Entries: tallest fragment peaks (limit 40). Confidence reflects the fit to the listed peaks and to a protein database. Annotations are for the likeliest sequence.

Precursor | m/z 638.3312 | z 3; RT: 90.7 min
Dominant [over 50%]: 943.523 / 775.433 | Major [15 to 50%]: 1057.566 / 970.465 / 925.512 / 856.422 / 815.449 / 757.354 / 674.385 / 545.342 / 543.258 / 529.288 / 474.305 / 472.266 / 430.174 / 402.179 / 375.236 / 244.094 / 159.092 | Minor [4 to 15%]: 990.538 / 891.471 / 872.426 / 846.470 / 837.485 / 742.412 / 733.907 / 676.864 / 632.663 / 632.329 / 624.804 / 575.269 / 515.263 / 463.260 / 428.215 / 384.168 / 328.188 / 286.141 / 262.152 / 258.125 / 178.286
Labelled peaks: 262.15 y2 | 375.24 y3 | 474.31 y4 | 545.34 y5 | 674.39 y6 | 775.43 y7 | 846.47 y8 | 943.52 y9 | 472.27 y9(2+) | 1057.57 y10 | 529.29 y10(2+) | 742.41 y14(2+) | 244.09 b3 | 430.17 b4 | 543.26 b5 | 757.35 b7 | 856.42 b8 | 970.47 b9 | 925.51 y9-18 | 463.26 y9-18(2+) | 676.86 y13-18(2+) | 402.18 a4 | 515.26 a5 | 632.33 precursor-18(3+) | 632.66 precursor-17(3+) | 258.13 int. AW | 328.19 int. IDV | 428.22 int. DVVN | 159.09 Imm-W
Sequence: GDAWIDVVNPATEAVISR - confident, 99%
Precursor mass error: +1.4 ppm
Matched intensity: 83%
Cleavages seen: 13 of 17
Measured neutral mass: 1911.972 Da
Order taken from the database: G1-A3, D6-V7, S17-R18

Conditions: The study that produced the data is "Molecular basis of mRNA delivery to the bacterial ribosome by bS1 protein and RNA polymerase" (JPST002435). Sample from Escherichia coli. Experimental condition: fraction: peptide SEC fraction 10. Cleavage enzyme: trypsin. For these measurements the instrument was Orbitrap Fusion Lumos and fragmentation was done by HCD.